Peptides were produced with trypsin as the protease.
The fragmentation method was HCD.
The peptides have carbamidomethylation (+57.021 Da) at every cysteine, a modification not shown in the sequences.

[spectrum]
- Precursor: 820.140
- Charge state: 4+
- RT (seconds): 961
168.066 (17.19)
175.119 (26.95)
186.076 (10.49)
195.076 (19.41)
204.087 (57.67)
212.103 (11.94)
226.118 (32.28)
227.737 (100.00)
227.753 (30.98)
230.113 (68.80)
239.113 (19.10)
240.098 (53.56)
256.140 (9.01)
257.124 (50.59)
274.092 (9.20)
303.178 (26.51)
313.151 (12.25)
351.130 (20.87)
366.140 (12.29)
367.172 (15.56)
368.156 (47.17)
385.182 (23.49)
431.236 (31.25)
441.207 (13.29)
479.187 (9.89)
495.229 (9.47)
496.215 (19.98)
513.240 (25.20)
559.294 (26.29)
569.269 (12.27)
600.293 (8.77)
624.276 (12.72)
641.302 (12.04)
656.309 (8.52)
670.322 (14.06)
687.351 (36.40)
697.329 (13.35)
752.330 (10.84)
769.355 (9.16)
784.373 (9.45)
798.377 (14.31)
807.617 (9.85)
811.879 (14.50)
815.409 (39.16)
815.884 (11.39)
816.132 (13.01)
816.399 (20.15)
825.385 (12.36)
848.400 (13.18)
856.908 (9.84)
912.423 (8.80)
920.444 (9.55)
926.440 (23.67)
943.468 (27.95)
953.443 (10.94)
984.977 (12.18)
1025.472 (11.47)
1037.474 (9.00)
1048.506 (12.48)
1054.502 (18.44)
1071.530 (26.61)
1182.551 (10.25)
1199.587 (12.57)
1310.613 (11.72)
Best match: TQPQSQQQQQQQQQQQQQQQQQQQQR
How sure: 99%
Theoretical neutral mass: 3276.5329 Da; Bonds covered: 17 of 25; Measured neutral mass: 3276.531 Da; Residues the ladder does not order: T1-Q2, P3-Q6
Fragment assignments:
175.119  y1
212.103  b2-H2O
230.113  b2
303.178  y2
313.151  int PQS
385.182  int QQQ
431.236  y3
441.207  int QPQS
513.240  int QQQQ
559.294  y4
569.269  int PQSQQ
600.293  y9^2
670.322  b6
687.351  y5
697.329  int PQSQQQ
798.377  b7
815.409  y6
815.884  p-NH3^4
816.132  p-NH3^4 isotope
920.444  y14^2
926.440  b8
943.468  y7
1037.474  b9-NH3
1048.506  y16^2
1054.502  b9
1071.530  y8
1182.551  b10
1199.587  y9
1310.613  b11